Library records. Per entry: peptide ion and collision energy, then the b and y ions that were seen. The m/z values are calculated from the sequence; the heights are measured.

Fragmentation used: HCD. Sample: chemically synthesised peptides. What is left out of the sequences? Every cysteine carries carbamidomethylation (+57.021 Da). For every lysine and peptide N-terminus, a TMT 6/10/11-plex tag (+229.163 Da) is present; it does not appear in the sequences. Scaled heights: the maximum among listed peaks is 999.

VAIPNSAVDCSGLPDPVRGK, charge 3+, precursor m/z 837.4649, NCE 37
295.203 10 y3(2+)
329.239 260 b1
376.276 40 y1
393.263 999 y5(2+)
400.276 719 b2
499.303 70 y7(2+)
513.360 589 b3
555.845 10 y8(2+)
584.356 20 y9(2+)
589.398 10 y3
627.872 20 y10(2+)
707.887 180 y11(2+)
724.456 30 b5
765.401 20 y12(2+)
785.519 360 y5
811.488 30 b6
814.935 20 y13(2+)
850.454 20 y14(2+)
882.525 50 b7
893.970 30 y15(2+)
950.991 20 y16(2+)
981.593 40 b8
997.599 90 y7
999.517 220 y17(2+)
1056.059 20 y18(2+)
1091.578 20 y19(2+)
1096.620 40 b9
1167.705 20 y9
1254.737 20 y10
1414.767 20 y11
1529.794 20 y12

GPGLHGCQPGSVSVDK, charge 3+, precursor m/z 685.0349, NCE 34
287.192 110 b1
346.208 400 b5(2+)
374.719 380 b6(2+)
376.276 669 y1
384.244 20 b2
441.266 290 b3
454.734 260 b7(2+)
491.303 320 y2
509.293 30 y8(2+)
518.763 210 b8(2+)
554.350 999 b4
590.371 170 y3
595.801 20 b10(2+)
639.317 30 b11(2+)
677.403 500 y4
691.409 220 b5
748.430 110 b6
776.472 140 y5
863.504 90 y6
908.461 70 b7
920.525 130 y7
1017.578 290 y8
1036.520 80 b8

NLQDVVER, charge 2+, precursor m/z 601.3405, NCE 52
175.119 999 y1
304.162 150 y2
344.213 809 b1
403.230 80 y3
457.297 340 b2
502.298 360 y4
585.356 190 b3
617.325 50 y5
700.383 889 b4
799.451 50 b5

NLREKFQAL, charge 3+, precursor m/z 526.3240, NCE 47
132.102 519 y1
203.139 150 y2
307.203 150 b3(2+)
344.213 999 b1
371.724 100 b4(2+)
457.297 679 b2
560.837 100 y7(2+)
617.379 50 y8(2+)
623.887 140 b6(2+)
742.441 400 b4
835.524 50 y5

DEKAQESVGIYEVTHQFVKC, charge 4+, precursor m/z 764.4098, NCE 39
179.048 130 y1
345.197 290 b1
416.252 50 b3(2+)
416.564 10 y8(3+)
451.771 70 b4(2+)
474.240 60 b2
515.800 170 b5(2+)
524.284 50 y6(2+)
536.306 410 y2
580.322 250 b6(2+)
623.838 380 b7(2+)
624.342 350 y8(2+)
635.375 240 y3
673.372 190 b8(2+)
701.883 999 b9(2+)
715.712 10 b15(3+)
758.425 390 b10(2+)
782.443 310 y4
831.498 20 b3
839.956 120 b11(2+)
840.444 200 b18(3+)
902.535 20 b4
904.478 160 b12(2+)
904.982 280 y13(2+)
910.502 140 y5
954.012 20 b13(2+)
1004.536 30 b14(2+)
1047.561 40 y6
1148.608 20 y7
1159.636 30 b6
1246.668 30 b7
1247.677 40 y8
1345.736 20 b8
1402.758 20 b9

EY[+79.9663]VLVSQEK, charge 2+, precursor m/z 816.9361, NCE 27
359.213 310 b1
376.276 579 y1
505.318 230 y2
602.242 190 b2
633.377 210 y3
701.311 320 b3
720.409 999 y4
814.395 460 b4
819.477 360 y5
913.463 679 b5
932.561 200 y6
1031.630 110 y7
1257.597 150 b8
1274.660 90 y8

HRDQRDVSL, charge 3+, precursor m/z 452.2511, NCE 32
110.071 53 imm(H)
132.102 552 y1
219.134 552 y2
262.169 184 b2(2+)
319.682 999 b3(2+)
367.229 158 b1
717.389 500 y6
832.416 105 y7

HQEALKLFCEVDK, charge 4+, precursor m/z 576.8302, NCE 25
348.187 333 b4(2+)
376.276 500 y1
389.241 500 b6(3+)
426.936 666 b7(3+)
475.959 166 b8(3+)
491.303 999 y2
529.302 333 b9(3+)
572.317 999 b10(3+)
583.358 333 b6(2+)
590.371 333 y3
605.339 166 b11(3+)
639.900 333 b7(2+)
713.435 500 b8(2+)
719.414 333 y4
857.971 500 b10(2+)
879.444 333 y5

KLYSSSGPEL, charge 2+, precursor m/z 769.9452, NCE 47
132.102 141 y1
261.145 82 y2
358.197 306 y3
415.219 35 y4
519.323 494 b5(2+)
562.839 353 b6(2+)
587.428 999 b1
591.350 212 b7(2+)
700.512 294 b2
863.576 200 b3
950.608 129 b4
1037.640 82 b5
1124.672 71 b6
1181.693 59 b7

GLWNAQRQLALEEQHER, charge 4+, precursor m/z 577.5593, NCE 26
175.119 200 y1
221.114 110 y3(2+)
285.143 20 y4(2+)
287.192 30 b1
304.162 150 y2
349.664 40 y5(2+)
400.276 160 b2
414.186 30 y6(2+)
441.220 330 y3
470.728 30 y7(2+)
528.301 150 b7(2+)
569.279 250 y4
586.355 100 b3
592.330 460 b8(2+)
648.872 539 b9(2+)
668.692 10 b15(3+)
684.391 999 b10(2+)
698.322 290 y5
700.398 90 b4
704.868 10 y11(2+)
711.706 10 b16(3+)
740.933 390 b11(2+)
768.898 30 y12(2+)
771.435 40 b5
804.416 50 y13(2+)
805.454 370 b12(2+)
827.364 280 y6
861.438 70 y14(2+)
869.976 200 b13(2+)
899.494 20 b6
934.005 70 b14(2+)
940.448 120 y7
954.477 30 y15(2+)
1011.485 50 y8

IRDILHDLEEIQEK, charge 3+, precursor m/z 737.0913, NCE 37
307.695 90 b3(2+)
343.254 30 b1
364.237 20 b4(2+)
376.276 290 y1
420.779 40 b5(2+)
489.308 150 b6(2+)
499.355 10 b2
505.318 230 y2
546.822 999 b7(2+)
603.364 210 b8(2+)
614.382 80 b3
633.377 360 y3
667.885 380 b9(2+)
685.362 20 y9(2+)
727.466 40 b4
732.406 529 b10(2+)
746.461 200 y4
788.948 80 b11(2+)
840.550 80 b5
852.978 50 b12(2+)
875.504 160 y5
917.499 20 b13(2+)
977.609 50 b6
1004.546 120 y6
1092.636 50 b7
1117.630 100 y7
1232.657 50 y8
1334.763 10 b9
1463.806 20 b10

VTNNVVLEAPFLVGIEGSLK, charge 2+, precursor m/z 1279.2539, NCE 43
329.239 460 b1
376.276 450 y1
430.286 230 b2
489.360 180 y2
544.329 300 b3
576.392 140 y3
633.413 320 y4
658.372 999 b4
730.440 80 y12(2+)
757.441 739 b5
762.456 200 y5
856.509 569 b6
875.540 50 y6
932.561 280 y7
969.593 230 b7
1031.630 90 y8
1098.636 240 b8
1144.714 30 y9
1169.673 90 b9
1388.835 60 y11
1459.872 40 y12

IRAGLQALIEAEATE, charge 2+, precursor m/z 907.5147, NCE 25
148.060 40 y1
249.108 190 y2
320.145 50 y3
343.254 30 b1
449.188 30 y4
470.301 30 b7(2+)
499.355 20 b2
520.225 30 y5
526.843 100 b8(2+)
583.385 220 b9(2+)
647.906 400 b10(2+)
649.268 60 y6
683.424 300 b11(2+)
740.498 20 b5
747.946 999 b12(2+)
783.464 939 b13(2+)
833.988 719 b14(2+)
868.557 30 b6
939.594 40 b7
1052.678 80 b8
1165.762 110 b9
1294.804 60 b10
1365.842 50 b11
1494.884 30 b12
1565.921 40 b13

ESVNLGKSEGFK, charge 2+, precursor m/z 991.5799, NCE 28
359.213 709 b1
376.276 999 y1
446.245 420 b2
523.344 140 y2
545.313 460 b3
577.353 120 y6(2+)
580.366 919 y3
605.863 190 y7(2+)
659.356 699 b4
662.405 190 y8(2+)
701.901 350 b9(2+)
709.408 210 y4
719.427 230 y9(2+)
730.411 110 b10(2+)
768.961 110 y10(2+)
772.440 450 b5
796.440 569 y5
803.946 280 b11(2+)
812.477 799 y11(2+)
829.462 170 b6
1153.698 150 y6
1186.720 400 b7
1210.720 799 y7
1273.752 160 b8
1323.804 390 y8
1402.794 519 b9
1437.847 519 y9
1459.816 130 b10
1536.915 120 y10
1623.947 490 y11